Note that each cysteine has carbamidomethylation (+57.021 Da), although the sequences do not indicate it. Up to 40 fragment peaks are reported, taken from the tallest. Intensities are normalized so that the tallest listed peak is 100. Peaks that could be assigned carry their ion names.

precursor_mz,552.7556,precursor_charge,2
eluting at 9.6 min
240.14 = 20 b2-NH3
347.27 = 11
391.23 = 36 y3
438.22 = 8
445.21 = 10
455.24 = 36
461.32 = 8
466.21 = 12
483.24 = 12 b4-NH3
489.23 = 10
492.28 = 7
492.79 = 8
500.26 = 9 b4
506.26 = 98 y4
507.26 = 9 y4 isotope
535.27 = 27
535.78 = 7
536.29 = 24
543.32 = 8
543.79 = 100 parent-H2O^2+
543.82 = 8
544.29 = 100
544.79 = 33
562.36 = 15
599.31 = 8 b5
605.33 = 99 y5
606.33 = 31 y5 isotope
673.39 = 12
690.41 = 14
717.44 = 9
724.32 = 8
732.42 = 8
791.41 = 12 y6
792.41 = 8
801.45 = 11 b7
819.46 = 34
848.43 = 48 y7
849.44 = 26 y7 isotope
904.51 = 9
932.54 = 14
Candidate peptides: {"QQGWVDSER": 0.99}
Molecular formula: C46H69N15O17
Precursor mass error: -2.7 ppm
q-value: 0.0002
Protein: Protein SNA4 (SNA4, Q07549)
Location: 76-84
Measured neutral mass: 1103.497 Da

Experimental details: The biological source of the sample is Saccharomyces cerevisiae. Experimental condition: strain: BY4741; material: isolated vacuoles; genotype: wild type; time: stationary phase. Enzyme: trypsin. Expect fragment mass errors of up to 0.5 m/z.